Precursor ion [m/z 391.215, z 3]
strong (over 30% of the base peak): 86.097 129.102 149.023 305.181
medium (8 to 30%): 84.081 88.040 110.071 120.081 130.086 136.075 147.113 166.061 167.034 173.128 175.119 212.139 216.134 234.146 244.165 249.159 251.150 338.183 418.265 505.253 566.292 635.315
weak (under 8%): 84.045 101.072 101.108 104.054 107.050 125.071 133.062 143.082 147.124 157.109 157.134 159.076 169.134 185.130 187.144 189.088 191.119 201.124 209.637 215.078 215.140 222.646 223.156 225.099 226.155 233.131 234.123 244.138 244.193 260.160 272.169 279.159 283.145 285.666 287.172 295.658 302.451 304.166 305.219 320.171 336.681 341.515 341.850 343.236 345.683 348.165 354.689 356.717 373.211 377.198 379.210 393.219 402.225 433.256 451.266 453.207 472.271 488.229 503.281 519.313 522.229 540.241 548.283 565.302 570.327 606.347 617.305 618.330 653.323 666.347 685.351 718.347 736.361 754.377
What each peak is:
- 147.113: y1
- 234.146: y2
- 305.181: y3
- 418.265: y4
- 209.637: y4^2
- 519.313: y5
- 260.160: y5^2
- 606.347: y6
- 251.150: b2
- 338.183: b3
- 451.266: b4
- 566.292: b5
- 653.323: b6
- 754.377: b7
- 129.102: y1-H2O
- 130.086: y1-NH3
- 216.134: y2-H2O
- 287.172: y3-H2O
- 201.124: y4-NH3^2
- 320.171: b3-H2O
- 433.256: b4-H2O
- 548.283: b5-H2O
- 635.315: b6-H2O
- 736.361: b7-H2O
- 223.156: a2
- 157.134: int. LA-CO
- 159.076: int. AS
- 185.130: int. LA
- 187.144: int. TL-CO
- 189.088: int. ST
- 215.140: int. TL
- 225.099: int. HS
- 373.211: int. STLA
- 453.207: int. HSLD
- 84.081: immonium K-NH3
- 86.097: immonium L/I
- 88.040: immonium D
- 101.108: immonium K
- 110.071: immonium H
Shortlist:
* IHSLDSTLASK (prob. 0.99)
PTMs: none
Bonds covered: 9 of 10
From protein: transketolase (100115215, A0A7M7G1J0)
Protein's organism: Nasonia vitripennis
Order taken from the database: I1-H2

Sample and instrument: The sample is from Nasonia vitripennis. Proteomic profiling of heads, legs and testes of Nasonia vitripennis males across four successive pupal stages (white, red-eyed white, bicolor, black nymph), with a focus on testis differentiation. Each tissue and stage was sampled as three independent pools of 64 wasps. Peptides were generated by digestion with trypsin. The measurements were made on Q Exactive HF.